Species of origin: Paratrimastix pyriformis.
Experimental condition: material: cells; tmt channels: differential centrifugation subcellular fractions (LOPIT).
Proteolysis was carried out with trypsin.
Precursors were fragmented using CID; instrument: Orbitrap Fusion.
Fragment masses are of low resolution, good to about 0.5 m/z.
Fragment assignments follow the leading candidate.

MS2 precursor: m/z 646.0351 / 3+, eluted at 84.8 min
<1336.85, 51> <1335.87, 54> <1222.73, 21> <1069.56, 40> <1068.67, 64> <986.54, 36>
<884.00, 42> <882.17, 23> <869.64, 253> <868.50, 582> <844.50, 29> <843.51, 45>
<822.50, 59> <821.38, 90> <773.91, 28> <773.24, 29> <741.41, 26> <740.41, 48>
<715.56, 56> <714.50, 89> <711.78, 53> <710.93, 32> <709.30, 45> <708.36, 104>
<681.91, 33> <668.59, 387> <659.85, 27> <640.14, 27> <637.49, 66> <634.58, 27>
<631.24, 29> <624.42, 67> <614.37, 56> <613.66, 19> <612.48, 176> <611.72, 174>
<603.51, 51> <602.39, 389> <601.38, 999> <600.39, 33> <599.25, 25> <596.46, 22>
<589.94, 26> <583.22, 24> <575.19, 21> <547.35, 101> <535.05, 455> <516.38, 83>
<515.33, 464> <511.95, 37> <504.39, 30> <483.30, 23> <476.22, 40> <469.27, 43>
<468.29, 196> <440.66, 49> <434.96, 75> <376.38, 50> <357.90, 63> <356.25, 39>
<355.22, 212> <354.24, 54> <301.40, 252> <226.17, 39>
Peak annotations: 376.38 [y1]; 504.39 [y2]; 601.38 [y3]; 301.40 [y3²⁺]; 714.50 [y4]; 357.90 [y4²⁺]; 843.51 [y5]; 1068.67 [y8]; 535.05 [y8²⁺]; 515.33 [b3]; 612.48 [b4]; 740.41 [b5]; 868.50 [b6]; 483.30 [b7²⁺]; 511.95 [b8²⁺]; 547.35 [b9²⁺]; 1222.73 [b10]; 611.72 [b10²⁺]; 1335.87 [b11]; 668.59 [b11²⁺]; 708.36 [b12-H2O²⁺ or b12-NH3²⁺]; 516.38 [b3 13C]; 602.39 [y3 13C]; 613.66 [b4 13C]; 741.41 [b5 13C]; 844.50 [y5 13C]; 869.64 [b6 13C]; 1069.56 [y8 13C]; 1336.85 [b11 13C]
Sequence: [TMT6plex]-DAVPQQPGAELPQK[TMT6plex] (almost certain, 99%)
Modified residues: a TMT 6/10/11-plex tag on the N-terminus and a TMT 6/10/11-plex tag on K14
Molecular formula: C80[13C]8H144N20[15N]2O26
Monoisotopic mass: 1935.0831 Da
Backbone bonds with an ion: 11 of 13
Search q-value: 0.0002
Organism: Paratrimastix pyriformis
Order not shown by the fragments: D1-V3